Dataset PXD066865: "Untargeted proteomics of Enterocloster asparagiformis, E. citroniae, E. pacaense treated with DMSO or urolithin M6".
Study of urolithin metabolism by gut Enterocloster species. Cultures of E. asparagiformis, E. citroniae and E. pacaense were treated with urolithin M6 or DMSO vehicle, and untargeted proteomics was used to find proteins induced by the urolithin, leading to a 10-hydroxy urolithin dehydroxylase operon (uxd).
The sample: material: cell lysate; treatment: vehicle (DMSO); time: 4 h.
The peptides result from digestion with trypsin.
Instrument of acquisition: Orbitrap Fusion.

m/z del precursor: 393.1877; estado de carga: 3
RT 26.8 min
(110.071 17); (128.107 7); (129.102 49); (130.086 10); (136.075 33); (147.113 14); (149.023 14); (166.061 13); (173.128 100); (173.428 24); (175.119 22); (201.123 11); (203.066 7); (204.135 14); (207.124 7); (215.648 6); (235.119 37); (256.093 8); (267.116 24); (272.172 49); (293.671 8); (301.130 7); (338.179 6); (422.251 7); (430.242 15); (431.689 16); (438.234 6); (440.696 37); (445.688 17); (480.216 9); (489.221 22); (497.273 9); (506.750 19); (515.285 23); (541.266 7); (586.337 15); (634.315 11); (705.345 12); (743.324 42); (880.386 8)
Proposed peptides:
1. TVPHSDSSYGK	very strong
Molecular formula: C50H76N14O19
Monoisotopic mass: 1176.5411 Da
Error: +0.1 ppm
Explained intensity: 58%
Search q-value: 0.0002
Protein: Cell wall-binding repeat protein (CLOSTASPAR_00960, C0CVF7)
Species: [Clostridium] asparagiforme
Order taken from the database: T1-V2, S5-D6, S7-Y9
Fragment ions:
ion	m/z
a2	173.13
y1-H2O	129.10
y7	743.32
y8 2+	440.70
internal PH	235.12
immonium Y	136.08
y9 2+	489.22
immonium H	110.07
y8-H2O 2+	431.69
y2	204.14
y1	147.11
b2	201.12
y1-NH3	130.09
y9-H2O 2+	480.22
y8	880.39
internal SD	203.07
y5	541.27
internal PH-CO	207.12